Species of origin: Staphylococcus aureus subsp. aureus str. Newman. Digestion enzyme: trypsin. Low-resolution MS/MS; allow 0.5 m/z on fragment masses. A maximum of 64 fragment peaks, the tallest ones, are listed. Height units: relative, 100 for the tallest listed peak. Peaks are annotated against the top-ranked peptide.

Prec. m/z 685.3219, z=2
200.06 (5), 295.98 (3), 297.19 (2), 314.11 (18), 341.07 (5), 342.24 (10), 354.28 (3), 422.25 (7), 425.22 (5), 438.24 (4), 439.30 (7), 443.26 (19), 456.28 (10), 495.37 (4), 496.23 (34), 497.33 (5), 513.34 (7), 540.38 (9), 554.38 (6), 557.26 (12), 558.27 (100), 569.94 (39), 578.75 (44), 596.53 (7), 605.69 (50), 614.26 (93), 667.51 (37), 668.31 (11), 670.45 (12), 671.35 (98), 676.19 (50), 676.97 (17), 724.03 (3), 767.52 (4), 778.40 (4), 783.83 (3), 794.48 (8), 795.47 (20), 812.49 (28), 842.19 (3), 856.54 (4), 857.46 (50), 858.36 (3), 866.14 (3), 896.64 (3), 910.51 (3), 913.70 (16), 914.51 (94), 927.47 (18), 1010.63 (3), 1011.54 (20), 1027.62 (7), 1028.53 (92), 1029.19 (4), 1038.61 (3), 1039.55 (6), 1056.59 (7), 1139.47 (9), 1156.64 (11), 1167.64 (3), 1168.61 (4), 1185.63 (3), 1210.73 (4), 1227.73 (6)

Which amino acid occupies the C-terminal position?
The residue is arginine (R).

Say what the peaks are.
314.11 y2 or a4; 342.24 b4; 425.22 y3-H2O; 438.24 b5-H2O; 439.30 b5-NH3; 443.26 y3; 456.28 b5; 495.37 b6-H2O; 496.23 b6-NH3; 497.33 b6-NH3 isotope; 513.34 b6; 558.27 y4; 569.94 y9-H2O++; 578.75 y9++; 614.26 y10++; 671.35 y5; 676.19 parent-H2O++; 794.48 b8-H2O; 795.47 b8-NH3; 812.49 b8; 857.46 y6; 858.36 y6 isotope; 910.51 b9-NH3; 914.51 y7; 927.47 b9; 1010.63 y8-H2O; 1011.54 y8-NH3; 1028.53 y8; 1038.61 b10-H2O; 1039.55 b10-NH3; 1056.59 b10; 1139.47 y9-NH3; 1156.64 y9; 1167.64 b11-H2O; 1168.61 b11-NH3; 1185.63 b11; 1227.73 y10

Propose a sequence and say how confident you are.
AAAQNGWIDEER(+10)
Probability correct: 99%

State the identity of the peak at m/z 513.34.
Peak at m/z 513.34, assigned b6: the first 6 residues (AAAQNG), charge 1+.

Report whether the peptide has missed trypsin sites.
Count: 0.

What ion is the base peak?
It is y4 at m/z 558.27: the last 4 residues (DEER), charge 1+.